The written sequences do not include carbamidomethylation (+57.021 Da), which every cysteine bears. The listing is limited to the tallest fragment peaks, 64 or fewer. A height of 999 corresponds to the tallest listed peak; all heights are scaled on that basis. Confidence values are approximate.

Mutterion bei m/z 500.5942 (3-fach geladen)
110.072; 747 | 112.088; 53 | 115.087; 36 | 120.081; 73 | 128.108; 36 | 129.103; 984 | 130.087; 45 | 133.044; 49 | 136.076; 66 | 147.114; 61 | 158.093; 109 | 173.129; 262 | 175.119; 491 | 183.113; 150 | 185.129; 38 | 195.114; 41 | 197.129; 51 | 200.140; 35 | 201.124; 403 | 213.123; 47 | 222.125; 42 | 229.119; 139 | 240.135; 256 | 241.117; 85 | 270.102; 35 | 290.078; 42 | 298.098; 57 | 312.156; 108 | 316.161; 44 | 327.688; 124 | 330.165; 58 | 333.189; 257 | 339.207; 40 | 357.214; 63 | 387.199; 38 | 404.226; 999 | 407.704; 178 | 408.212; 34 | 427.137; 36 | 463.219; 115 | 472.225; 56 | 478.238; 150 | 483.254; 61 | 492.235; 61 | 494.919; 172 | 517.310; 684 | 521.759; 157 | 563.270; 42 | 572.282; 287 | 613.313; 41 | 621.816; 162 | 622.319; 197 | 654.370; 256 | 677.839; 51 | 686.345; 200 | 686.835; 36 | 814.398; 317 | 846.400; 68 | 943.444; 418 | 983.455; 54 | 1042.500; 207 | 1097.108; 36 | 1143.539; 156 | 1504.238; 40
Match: KEVTVECHIAGTR 99%
Mods: only the fixed ones
Chemical formula: C62H106N20O21S
Theoretical neutral mass: 1498.7562 Da
Share of listed intensity explained: 77%
Bond coverage: 11 of 12
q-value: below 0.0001
Source protein: Sodium/potassium-transporting ATPase subunit beta-3 (Atp1b3, P97370)
Residues: 243-255
Taxon: Mus musculus
Measured neutral mass: 1498.761 Da
Stretches of unproven order: G11-T12
Identified fragments:
110.072 → H immonium
112.088 → R-NH3 immonium
133.044 → C(cam) immonium
158.093 → y1-NH3
173.129 → int. VT-CO
175.119 → y1
183.113 → int. VT-H2O
185.129 → int. IA
201.124 → int. VT
229.119 → int. EV
240.135 → b2-H2O
241.117 → b2-NH3
270.102 → int. CH-CO
290.078 → int. EC
298.098 → int. CH
312.156 → int. EVT-H2O
316.161 → y3-NH3
327.688 → y6++
330.165 → int. EVT
333.189 → y3
339.207 → b3-H2O
357.214 → b3
387.199 → y4-NH3
404.226 → y4
407.704 → y7++
427.137 → int. ECH
463.219 → y8-H2O++
472.225 → y8++
492.235 → b8++
494.919 → prec-NH3+++
517.310 → y5
521.759 → y9++
572.282 → y10++
621.816 → y11++
622.319 → y11++ isotope
654.370 → y6
686.345 → y12++
814.398 → y7
846.400 → b7
943.444 → y8
983.455 → b8

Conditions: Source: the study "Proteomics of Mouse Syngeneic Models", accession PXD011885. Sample source (organism): Mus musculus. Sample details: strain: RENCA; tumor type: renal cancer; extract: membrane-enriched fraction. Protease: trypsin. Data were collected with HCD fragmentation on Q Exactive.